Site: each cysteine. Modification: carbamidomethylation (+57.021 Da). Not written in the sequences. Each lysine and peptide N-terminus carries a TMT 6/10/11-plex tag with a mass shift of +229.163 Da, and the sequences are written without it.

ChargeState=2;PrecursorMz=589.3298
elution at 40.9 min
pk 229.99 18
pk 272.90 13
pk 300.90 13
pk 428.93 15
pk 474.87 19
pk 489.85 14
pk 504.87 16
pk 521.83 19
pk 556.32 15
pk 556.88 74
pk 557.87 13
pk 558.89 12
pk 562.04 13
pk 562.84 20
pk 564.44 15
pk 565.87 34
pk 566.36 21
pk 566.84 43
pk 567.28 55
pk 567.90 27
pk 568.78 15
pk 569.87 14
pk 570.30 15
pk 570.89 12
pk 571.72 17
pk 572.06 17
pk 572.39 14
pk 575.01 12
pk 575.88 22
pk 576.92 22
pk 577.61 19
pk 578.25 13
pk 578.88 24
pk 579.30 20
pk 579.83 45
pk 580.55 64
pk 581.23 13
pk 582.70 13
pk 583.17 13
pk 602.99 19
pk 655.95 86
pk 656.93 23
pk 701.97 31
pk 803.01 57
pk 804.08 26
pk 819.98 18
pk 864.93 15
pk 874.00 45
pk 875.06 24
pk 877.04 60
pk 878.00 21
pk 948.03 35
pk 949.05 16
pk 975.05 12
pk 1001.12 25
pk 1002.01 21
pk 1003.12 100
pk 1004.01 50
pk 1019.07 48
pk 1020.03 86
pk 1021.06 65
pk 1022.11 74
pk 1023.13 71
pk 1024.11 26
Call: AGAQVFAER (confident)
PTMs: only the fixed ones
Calculated monoisotopic mass: 1176.6454 Da
Error: -0.3 ppm
Matched intensity: 38%
Backbone bonds with an ion: 8 of 8
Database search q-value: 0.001
Source protein: Meteorin (METRN, Q9UJH8)
Protein positions: 90-98
Measured neutral mass: 1176.645 Da
Ion assignments:
mz,ion
272.90,a1
300.90,b1
428.93,b3
504.87,y4-NH3
521.83,y4
556.88,b4
557.87,b4 iso1
579.83,precursor-H2O++
655.95,b5
656.93,b5 iso1
803.01,b6
804.08,b6 iso1
819.98,y7
874.00,b7
875.06,b7 iso1
877.04,y8
878.00,y8 iso1
1003.12,b8
1004.01,b8 iso1

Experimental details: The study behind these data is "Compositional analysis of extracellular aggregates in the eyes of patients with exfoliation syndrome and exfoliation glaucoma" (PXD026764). Organism of origin: Homo sapiens. Sample details: material: lens capsule; fraction: 21% acetonitrile elution step. Enzymatic digestion was performed using trypsin. Acquired on Orbitrap Fusion with CID. Fragment tolerance: 0.5 m/z.